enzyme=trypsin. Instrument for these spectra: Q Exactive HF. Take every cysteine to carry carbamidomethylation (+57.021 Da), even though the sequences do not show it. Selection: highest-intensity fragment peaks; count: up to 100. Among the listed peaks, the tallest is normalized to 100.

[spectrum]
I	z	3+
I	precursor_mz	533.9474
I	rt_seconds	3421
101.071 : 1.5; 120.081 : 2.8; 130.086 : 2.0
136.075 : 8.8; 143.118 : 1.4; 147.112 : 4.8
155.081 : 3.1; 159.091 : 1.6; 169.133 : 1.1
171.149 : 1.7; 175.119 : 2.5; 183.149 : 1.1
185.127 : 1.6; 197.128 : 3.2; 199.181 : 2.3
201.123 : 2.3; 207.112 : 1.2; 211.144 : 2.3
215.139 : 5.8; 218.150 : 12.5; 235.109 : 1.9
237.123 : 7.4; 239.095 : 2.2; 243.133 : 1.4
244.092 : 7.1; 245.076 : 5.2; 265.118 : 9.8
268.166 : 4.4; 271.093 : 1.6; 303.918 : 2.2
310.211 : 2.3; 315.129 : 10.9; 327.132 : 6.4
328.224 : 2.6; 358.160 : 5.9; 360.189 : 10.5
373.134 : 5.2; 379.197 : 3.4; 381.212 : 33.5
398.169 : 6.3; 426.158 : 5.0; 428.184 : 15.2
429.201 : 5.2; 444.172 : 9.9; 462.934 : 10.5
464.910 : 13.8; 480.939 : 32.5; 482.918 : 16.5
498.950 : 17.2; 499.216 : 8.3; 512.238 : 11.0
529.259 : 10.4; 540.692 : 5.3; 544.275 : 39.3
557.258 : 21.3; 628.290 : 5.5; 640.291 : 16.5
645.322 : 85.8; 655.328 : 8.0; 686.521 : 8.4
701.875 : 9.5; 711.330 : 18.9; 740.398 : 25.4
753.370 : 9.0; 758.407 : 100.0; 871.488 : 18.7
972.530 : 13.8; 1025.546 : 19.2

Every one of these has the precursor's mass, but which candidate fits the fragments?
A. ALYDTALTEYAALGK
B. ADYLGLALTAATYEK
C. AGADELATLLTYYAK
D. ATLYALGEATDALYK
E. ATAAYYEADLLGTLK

C, sequence AGADELATLLTYYAK.

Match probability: 0.99
Fragment assignments:
758.407 y6
645.322 y5
544.275 y4
381.212 y3
740.398 y6-18
557.258 b6
711.330 b8-18
871.488 y7
972.530 y8
218.150 y2
315.129 b4
529.259 a6
444.172 b5
265.118 internal-TY
136.075 imm Y
499.216 internal-TYYA
237.123 internal-TY-28
244.092 internal-GAD
327.132 internal-YY
398.169 internal-YYA
358.160 internal-DEL
215.139 internal-TL
628.290 b7
373.134 internal-GADE
245.076 internal-DE
426.158 b5-18
147.112 y1
197.128 internal-TL-18
328.224 internal-TLL
201.123 y2-17
310.211 internal-TLL-18
130.086 y1-17
235.109 internal-YA
185.127 internal-LA
101.071 a2
243.133 internal-EL
207.112 internal-YA-28